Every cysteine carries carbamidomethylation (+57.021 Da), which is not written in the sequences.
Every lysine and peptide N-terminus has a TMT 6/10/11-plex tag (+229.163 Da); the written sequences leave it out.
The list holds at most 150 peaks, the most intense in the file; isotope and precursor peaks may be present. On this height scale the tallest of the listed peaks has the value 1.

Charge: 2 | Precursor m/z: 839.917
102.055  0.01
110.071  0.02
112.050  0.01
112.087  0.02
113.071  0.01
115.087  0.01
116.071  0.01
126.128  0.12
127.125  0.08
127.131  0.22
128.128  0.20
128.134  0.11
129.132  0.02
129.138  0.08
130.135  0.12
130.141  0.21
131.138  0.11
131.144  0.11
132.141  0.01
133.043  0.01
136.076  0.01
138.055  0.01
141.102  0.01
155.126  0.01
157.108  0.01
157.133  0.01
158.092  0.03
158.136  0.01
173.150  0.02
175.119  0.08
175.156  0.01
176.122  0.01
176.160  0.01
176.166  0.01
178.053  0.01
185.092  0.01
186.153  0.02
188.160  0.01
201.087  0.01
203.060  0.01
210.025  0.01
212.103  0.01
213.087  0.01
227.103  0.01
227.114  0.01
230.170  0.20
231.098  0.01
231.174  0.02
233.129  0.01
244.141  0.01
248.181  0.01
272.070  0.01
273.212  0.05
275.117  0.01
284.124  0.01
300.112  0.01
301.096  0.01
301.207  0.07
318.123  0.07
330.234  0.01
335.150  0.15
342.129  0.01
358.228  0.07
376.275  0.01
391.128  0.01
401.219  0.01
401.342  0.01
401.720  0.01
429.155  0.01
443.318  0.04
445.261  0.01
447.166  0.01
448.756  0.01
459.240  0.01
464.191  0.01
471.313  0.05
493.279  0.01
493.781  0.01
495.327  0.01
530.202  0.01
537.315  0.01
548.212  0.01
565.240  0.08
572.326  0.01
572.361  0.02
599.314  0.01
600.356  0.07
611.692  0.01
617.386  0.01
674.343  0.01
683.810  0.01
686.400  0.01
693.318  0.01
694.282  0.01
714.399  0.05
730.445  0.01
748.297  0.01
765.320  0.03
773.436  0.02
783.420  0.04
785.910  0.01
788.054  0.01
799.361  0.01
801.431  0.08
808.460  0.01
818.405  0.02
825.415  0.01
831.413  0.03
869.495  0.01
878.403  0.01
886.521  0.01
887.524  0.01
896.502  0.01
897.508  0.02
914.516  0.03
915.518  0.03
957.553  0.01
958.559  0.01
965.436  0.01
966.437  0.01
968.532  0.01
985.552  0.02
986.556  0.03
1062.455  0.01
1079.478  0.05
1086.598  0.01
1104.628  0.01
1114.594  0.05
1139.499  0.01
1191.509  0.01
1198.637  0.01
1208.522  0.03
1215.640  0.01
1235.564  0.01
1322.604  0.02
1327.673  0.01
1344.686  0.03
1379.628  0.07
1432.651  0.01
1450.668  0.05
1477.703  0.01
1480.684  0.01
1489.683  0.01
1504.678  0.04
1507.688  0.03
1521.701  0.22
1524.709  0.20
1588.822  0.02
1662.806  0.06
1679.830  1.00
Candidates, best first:
1. AGLENSLAETECR: firm
Mods: only the fixed ones | Formula: C65[13C]4H116N19[15N]O26S | Monoisotopic mass: 1677.8195 Da | Share of listed intensity explained: 56% | Bonds covered: 12 of 12 | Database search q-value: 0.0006 | Source protein: Keratin, type I cytoskeletal 15 (KRT15, P19012) | Position in protein: 344-356 | Species: Homo sapiens | Order not fixed by the main ion series: none
Interpreted peaks: 175.119 -> y1, 335.150 -> y2, 464.191 -> y3, 565.240 -> y4, 694.282 -> y5, 765.320 -> y6, 878.403 -> y7, 965.436 -> y8, 1079.478 -> y9, 1208.522 -> y10, 301.207 -> b1, 358.228 -> b2, 471.313 -> b3, 600.356 -> b4, 714.399 -> b5, 801.431 -> b6, 914.516 -> b7, 985.552 -> b8, 1114.594 -> b9, 1215.640 -> b10, 1344.686 -> b11, 157.108 -> y1-H2O, 158.092 -> y1-NH3, 318.123 -> y2-NH3, 447.166 -> y3-NH3, 548.212 -> y4-NH3, 748.297 -> y6-NH3, 1062.455 -> y9-NH3, 783.420 -> b6-H2O, 896.502 -> b7-H2O, 968.532 -> b8-NH3, 273.212 -> a1, 330.234 -> a2, 443.318 -> a3, 572.361 -> a4, 686.400 -> a5, 773.436 -> a6, 886.521 -> a7, 957.553 -> a8, 1086.598 -> a9, 391.128 -> int TEC, 102.055 -> Imm-E, 112.087 -> Imm-R-NH3, 133.043 -> Imm-C(cam), 230.170 -> intact tag, 126.128 -> reporter ion, 127.125 -> reporter ion, 127.131 -> reporter ion, 128.128 -> reporter ion, 128.134 -> reporter ion, 129.132 -> reporter ion, 129.138 -> reporter ion, 130.135 -> reporter ion, 130.141 -> reporter ion, 131.138 -> reporter ion, 131.144 -> reporter ion, 132.141 -> reporter ion iso1, 176.122 -> y1 iso1, 231.174 -> intact tag iso1

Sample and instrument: Sampled organism(s): Homo sapiens. Conditions of this sample: material: esophageal biopsy; multiplexed: Barrett's esophagus, paired adjacent normal and non-Barrett's control biopsies. The digesting enzyme was trypsin. Analysis was carried out on Q Exactive HF-X. Fragments with a clear isotope pattern were recalculated as singly charged ions.